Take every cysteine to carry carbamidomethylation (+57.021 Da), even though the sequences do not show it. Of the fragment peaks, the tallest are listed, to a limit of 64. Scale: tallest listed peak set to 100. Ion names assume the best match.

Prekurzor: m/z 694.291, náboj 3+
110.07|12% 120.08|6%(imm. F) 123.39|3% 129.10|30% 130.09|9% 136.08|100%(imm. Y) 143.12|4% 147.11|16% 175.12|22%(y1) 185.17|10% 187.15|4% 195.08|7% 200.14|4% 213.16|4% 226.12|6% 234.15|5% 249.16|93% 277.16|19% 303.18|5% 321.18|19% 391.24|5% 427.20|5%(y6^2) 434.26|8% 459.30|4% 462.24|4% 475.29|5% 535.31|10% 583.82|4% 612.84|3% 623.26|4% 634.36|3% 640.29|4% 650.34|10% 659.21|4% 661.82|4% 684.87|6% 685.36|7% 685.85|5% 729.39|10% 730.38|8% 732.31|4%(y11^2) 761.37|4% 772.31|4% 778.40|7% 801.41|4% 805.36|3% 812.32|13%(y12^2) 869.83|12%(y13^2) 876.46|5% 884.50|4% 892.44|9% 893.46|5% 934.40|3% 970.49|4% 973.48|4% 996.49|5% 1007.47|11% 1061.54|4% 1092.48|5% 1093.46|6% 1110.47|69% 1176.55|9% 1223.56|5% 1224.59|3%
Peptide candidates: {"VDKDCAYCTDEMFRDR": 0.90}
Modified residues: only the fixed ones
Formula: C84H129N25O31S3
Source protein: Integrin beta-4 (ITGB4, P16144)
Location: 44-59
Taxon: Homo sapiens
Observed mass: 2079.851 Da
Order taken from the database: V1-K3, A6-D10, E11-D15

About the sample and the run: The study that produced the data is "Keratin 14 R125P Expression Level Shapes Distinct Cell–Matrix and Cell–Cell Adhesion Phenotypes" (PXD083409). The biological source of the sample is Homo sapiens. Recorded for this sample: material: integrin adhesion complexes from keratinocytes; time: 72 h culture; extract: DTBP-crosslinked integrin adhesion complex isolation, in-gel trypsin digestion. Proteolytic enzyme: trypsin. The experiment used Q Exactive HF as its mass spectrometer.